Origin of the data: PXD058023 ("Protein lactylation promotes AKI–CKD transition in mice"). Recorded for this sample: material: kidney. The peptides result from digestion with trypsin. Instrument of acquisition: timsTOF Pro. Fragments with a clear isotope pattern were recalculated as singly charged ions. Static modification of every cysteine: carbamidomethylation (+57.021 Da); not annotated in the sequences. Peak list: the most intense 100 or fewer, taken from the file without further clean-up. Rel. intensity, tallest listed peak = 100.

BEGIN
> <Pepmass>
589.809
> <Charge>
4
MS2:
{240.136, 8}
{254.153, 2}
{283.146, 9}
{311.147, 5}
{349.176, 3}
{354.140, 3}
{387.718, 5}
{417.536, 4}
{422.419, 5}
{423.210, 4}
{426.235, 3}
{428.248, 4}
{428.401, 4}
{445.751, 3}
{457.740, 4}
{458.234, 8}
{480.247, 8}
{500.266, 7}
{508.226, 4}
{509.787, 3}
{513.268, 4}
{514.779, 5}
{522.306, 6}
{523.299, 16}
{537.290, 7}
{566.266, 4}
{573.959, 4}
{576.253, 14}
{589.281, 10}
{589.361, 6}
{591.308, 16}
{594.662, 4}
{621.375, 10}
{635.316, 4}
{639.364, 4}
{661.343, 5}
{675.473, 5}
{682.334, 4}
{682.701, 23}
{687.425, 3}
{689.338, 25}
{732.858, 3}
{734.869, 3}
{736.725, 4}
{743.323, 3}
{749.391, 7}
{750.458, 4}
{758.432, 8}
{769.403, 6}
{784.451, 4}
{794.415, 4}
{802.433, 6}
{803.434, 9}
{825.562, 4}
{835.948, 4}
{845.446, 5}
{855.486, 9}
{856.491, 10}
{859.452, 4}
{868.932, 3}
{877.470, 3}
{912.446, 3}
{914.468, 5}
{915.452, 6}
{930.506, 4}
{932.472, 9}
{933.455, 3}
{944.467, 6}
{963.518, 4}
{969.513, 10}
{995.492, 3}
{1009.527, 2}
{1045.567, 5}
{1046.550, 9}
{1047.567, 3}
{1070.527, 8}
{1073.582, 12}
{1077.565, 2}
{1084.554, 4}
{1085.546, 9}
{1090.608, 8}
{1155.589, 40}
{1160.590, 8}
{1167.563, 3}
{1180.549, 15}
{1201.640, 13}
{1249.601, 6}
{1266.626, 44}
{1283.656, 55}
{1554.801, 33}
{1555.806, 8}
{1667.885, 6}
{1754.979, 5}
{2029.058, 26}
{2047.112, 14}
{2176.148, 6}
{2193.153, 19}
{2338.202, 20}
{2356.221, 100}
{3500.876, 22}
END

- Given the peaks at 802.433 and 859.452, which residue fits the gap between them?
  The observed gap, 57.019, agrees with the residue mass of glycine (G), 57.021.

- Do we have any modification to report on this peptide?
  Yes, it carries hydroxyisobutyrylation on K8.

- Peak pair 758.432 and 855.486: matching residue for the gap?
  Difference 97.054, in line with proline (P) (residue mass 97.053).

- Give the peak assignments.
  * 522.306 = y4
* 621.375 = y5 +V
* 758.432 = y6 +H
* 855.486 = y7 +P
* 428.248 = y7 2+
* 969.513 = y8 +N
* 1084.554 = y9 +D
* 1155.589 = y10 +A
* 1283.656 = y11 +Q
* 749.391 = y12 2+ +K(hib)
* 1554.801 = y13 +G
* 1667.885 = y14 +L
* 682.701 = y17 3+ +QHL
* 2193.153 = y18 +F
* 576.253 = b4
* 689.338 = b5 +L
* 802.433 = b6 +L
* 859.452 = b7 +G
* 1073.582 = b8 +K(hib)
* 537.290 = b8 2+
* 1201.640 = b9 +Q
* 1266.626 = y11-NH3
* 769.403 = y13-NH3 2+
* 2029.058 = y17-NH3
* 2176.148 = y18-NH3
* 944.467 = b16-H2O 2+
* 283.146 = a2
* 661.343 = a5
* 2356.221 = precursor
* 856.491 = y7 isotope
* 1555.806 = y13 isotope

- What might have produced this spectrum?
  YFQHLLGK(hib)QADNPHVALYR
Match confidence: 90%